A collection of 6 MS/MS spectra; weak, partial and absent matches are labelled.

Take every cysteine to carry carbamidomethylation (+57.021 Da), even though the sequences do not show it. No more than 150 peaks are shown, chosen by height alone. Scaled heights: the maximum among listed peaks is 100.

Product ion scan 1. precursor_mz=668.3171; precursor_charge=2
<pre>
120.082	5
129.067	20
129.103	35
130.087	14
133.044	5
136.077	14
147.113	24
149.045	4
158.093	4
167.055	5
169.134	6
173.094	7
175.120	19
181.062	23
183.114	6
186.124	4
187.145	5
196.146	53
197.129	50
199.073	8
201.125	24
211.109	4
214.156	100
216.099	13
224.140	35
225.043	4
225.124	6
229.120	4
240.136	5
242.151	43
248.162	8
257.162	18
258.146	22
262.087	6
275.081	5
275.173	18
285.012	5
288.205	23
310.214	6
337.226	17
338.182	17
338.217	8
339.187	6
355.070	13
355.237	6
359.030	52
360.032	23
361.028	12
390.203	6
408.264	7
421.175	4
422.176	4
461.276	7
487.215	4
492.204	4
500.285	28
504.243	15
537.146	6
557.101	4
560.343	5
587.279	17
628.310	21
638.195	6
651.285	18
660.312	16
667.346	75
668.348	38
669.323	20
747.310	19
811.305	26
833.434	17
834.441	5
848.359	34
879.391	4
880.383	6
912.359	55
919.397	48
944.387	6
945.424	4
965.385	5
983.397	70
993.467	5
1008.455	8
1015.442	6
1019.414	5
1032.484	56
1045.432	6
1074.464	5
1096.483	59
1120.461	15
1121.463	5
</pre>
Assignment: EVNCGSEVNVTK
Confidence: probable
Intensity explained: 10%
Precursor neutral mass: 1334.620 Da
Order taken from the database: E1-V2, G5-E7, N9-V10
Annotated peaks: y1-H2O at 129.103, y1 at 147.113, a2 at 201.125, y8 at 833.434, y1-NH3 at 130.087, y2 at 248.162, y4 at 461.276, y5 at 560.343, y9 at 993.467, y8 isotope at 834.441, imm C(cam) at 133.044, b2-H2O at 211.109, b2 at 229.120

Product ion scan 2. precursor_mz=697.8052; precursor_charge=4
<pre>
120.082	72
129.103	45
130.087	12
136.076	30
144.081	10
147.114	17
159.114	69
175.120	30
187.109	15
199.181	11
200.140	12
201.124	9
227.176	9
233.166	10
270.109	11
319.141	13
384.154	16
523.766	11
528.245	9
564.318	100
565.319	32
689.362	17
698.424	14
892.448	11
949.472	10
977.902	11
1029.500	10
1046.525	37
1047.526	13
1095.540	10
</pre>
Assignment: unidentified
Precursor neutral mass: 2787.192 Da

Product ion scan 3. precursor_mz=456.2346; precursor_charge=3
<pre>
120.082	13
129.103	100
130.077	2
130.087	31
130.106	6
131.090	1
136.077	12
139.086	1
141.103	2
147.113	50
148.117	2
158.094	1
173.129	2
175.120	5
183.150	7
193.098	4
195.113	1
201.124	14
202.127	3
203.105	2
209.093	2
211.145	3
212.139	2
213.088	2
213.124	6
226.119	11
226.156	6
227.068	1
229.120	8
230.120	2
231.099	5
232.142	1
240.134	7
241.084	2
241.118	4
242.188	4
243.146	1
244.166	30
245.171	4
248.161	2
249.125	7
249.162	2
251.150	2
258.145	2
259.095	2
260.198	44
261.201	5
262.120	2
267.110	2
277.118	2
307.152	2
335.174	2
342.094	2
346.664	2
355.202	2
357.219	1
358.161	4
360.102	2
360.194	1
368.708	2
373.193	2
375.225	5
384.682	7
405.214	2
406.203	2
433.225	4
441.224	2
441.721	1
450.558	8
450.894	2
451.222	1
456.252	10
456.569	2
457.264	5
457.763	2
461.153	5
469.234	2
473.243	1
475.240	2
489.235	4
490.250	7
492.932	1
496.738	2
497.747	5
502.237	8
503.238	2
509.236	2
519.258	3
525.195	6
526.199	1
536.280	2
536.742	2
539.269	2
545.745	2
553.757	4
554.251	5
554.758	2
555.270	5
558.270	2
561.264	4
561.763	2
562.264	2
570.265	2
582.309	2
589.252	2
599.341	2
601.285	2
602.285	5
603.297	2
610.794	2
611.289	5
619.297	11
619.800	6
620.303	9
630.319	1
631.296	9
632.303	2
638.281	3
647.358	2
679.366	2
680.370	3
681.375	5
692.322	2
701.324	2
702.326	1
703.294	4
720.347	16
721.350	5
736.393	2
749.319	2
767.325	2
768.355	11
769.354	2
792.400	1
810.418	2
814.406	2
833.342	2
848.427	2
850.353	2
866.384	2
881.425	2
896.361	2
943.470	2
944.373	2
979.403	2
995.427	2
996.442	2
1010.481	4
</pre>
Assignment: KVEEIHEEEPK
Confidence: secure
Intensity explained: 46%
Precursor neutral mass: 1365.682 Da
Order taken from the database: K1-V2
Annotated peaks: y1-H2O at 129.103, y1 at 147.113, y1-NH3 at 130.087, y2 at 244.166, y6 at 768.355, y5 at 631.296, precursor-NH3(3+) at 450.558, y6(2+) at 384.682, y1-H2O isotope at 130.106, y2-H2O at 226.156, internal HEEE at 525.195, b10-NH3(2+) at 602.285, b8(2+) at 497.747, y10-NH3(2+) at 611.289, internal VEE at 358.161, b9-NH3(2+) at 553.757, y8 at 1010.481, y2 isotope at 245.171, b7(2+) at 433.225, b8-NH3(2+) at 489.235, y9-H2O(2+) at 561.264, b2-NH3 at 211.145, b10(2+) at 610.794, y7(2+) at 441.224, y6 isotope at 769.354, y9(2+) at 570.265, y3-H2O at 355.202, y9-H2O(2+) 2nd isotope at 562.264, y8-H2O(2+) at 496.738, internal EEIH at 509.236, b4-NH3 at 469.234, b6 at 736.393, y5 isotope at 632.303, b5-NH3 at 582.309, y1 isotope at 148.117, b6(2+) at 368.708, b5 at 599.341, precursor-NH3(3+) isotope at 450.894, y9-H2O(2+) isotope at 561.763, b6-NH3(2+) at 360.194, y1-NH3 isotope at 131.090, internal HEEE isotope at 526.199
Probable second peptide in the scan: KEFNKTEDDLK, charge 3, m/z 456.23; its peaks: b2 at 258.145, y2 at 260.198, y3 at 375.225, b3 at 405.214, y4 at 490.250, b4 at 519.258, y5 at 619.297, y6 at 720.347

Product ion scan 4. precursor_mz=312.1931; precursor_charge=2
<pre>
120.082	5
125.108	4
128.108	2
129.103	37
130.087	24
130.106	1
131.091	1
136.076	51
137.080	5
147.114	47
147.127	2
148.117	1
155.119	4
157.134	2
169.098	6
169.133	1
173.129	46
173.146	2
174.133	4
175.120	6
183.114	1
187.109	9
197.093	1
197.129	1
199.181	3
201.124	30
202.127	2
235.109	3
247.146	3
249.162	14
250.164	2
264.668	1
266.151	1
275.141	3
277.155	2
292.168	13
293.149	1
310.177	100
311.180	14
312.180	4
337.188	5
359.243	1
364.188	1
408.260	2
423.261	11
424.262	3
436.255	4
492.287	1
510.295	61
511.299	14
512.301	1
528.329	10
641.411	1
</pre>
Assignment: no confident match
Precursor neutral mass: 622.372 Da

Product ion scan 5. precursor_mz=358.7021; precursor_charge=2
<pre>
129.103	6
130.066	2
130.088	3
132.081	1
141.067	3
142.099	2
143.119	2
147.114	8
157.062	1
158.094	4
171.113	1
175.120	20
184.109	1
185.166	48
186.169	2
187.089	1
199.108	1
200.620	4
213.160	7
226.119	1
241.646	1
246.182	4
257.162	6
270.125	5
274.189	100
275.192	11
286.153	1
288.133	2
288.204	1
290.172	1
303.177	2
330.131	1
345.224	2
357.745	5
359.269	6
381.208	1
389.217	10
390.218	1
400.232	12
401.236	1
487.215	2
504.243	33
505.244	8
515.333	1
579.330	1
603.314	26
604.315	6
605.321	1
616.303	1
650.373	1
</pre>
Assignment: IVDANGK
Confidence: favoured
Precursor neutral mass: 715.390 Da
Annotated peaks: a2 at 185.166, y5 at 504.243, y6 at 603.314, y4 at 389.217, y1 at 147.114, y5 isotope at 505.244, b2 at 213.160, y6 isotope at 604.315, y1-H2O at 129.103, y1-NH3 at 130.088, y5-NH3 at 487.215, a2 isotope at 186.169, y4 isotope at 390.218, y6 2nd isotope at 605.321

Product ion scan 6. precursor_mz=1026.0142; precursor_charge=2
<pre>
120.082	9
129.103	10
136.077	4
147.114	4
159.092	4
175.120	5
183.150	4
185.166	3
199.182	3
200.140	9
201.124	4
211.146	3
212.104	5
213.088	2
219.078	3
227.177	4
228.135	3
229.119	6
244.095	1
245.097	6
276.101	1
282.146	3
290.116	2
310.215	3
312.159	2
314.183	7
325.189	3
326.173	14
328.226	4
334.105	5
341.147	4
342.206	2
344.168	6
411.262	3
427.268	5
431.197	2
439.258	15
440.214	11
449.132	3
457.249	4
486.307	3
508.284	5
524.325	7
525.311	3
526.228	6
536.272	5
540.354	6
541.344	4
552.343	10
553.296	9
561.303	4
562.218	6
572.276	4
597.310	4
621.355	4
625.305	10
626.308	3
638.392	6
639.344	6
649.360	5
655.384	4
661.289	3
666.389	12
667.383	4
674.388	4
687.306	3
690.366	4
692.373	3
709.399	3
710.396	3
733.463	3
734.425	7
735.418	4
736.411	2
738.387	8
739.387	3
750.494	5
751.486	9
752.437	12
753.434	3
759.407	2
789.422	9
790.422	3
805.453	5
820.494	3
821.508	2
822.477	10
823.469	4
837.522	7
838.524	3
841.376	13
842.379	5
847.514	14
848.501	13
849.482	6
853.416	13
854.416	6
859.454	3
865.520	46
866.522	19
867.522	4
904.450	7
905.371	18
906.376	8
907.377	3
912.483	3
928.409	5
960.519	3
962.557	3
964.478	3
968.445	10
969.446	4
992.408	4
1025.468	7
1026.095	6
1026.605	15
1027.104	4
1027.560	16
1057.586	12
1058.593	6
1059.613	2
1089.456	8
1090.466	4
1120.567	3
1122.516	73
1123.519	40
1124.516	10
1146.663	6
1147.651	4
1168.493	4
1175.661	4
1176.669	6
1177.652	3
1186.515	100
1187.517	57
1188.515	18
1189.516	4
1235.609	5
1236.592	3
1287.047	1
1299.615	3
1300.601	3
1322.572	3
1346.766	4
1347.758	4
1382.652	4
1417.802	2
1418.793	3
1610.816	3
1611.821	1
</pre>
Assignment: unidentified
Precursor neutral mass: 2050.014 Da

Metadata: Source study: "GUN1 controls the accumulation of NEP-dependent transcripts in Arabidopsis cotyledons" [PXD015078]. The sample was taken from Arabidopsis thaliana. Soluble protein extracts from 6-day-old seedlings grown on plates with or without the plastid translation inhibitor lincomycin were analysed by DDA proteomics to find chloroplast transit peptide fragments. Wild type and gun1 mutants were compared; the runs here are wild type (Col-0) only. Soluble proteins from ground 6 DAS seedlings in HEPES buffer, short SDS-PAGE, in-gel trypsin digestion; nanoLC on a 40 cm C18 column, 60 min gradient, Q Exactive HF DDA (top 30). Protease for the digest: trypsin.